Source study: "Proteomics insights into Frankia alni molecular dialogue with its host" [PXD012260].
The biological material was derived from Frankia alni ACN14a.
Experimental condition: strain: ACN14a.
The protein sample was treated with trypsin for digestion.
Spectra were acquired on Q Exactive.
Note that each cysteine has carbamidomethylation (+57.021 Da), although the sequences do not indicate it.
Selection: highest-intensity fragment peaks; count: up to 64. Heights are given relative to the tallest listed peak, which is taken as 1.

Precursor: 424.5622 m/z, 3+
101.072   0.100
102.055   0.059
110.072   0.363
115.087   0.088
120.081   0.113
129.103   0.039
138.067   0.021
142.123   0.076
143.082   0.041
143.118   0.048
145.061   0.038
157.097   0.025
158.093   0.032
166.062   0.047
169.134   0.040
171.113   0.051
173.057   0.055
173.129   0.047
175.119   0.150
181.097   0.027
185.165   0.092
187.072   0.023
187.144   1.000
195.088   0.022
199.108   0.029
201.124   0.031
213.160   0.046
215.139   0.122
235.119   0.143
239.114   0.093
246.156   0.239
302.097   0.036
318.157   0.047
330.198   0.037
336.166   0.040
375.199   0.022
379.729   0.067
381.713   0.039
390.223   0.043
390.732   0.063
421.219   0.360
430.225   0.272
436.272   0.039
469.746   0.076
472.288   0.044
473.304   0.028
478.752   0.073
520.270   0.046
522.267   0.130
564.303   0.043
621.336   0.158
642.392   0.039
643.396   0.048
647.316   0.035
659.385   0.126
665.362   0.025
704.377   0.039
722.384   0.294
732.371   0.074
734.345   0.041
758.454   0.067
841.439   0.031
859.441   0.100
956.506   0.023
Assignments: [(175.119, "y1"), (246.156, "y2"), (375.199, "y3"), (522.267, "y4"), (621.336, "y5"), (722.384, "y6"), (859.441, "y7"), (430.225, "y7^2+"), (478.752, "y8^2+"), (215.139, "b2"), (158.093, "y1-NH3"), (704.377, "y6-H2O"), (841.439, "y7-H2O"), (421.219, "y7-H2O^2+"), (469.746, "y8-H2O^2+"), (520.270, "y9-H2O^2+"), (187.144, "a2"), (171.113, "internal TP-CO"), (173.129, "internal TV-CO"), (181.097, "internal TP-H2O"), (199.108, "internal TP"), (201.124, "internal TV"), (235.119, "internal PH"), (239.114, "internal HT"), (318.157, "internal TPH-H2O"), (336.166, "internal TPH"), (102.055, "immonium E"), (110.072, "immonium H"), (120.081, "immonium F")]
Sequence: TITPHTVFEAR (very strong)
Theoretical neutral mass: 1270.6670 Da | Mass error: -1.7 ppm | Bond coverage: 9 of 10 | Protein: Elongation factor Tu (tuf, Q0RRS3) | Position in protein: 301-311 | Neutral mass: 1270.665 Da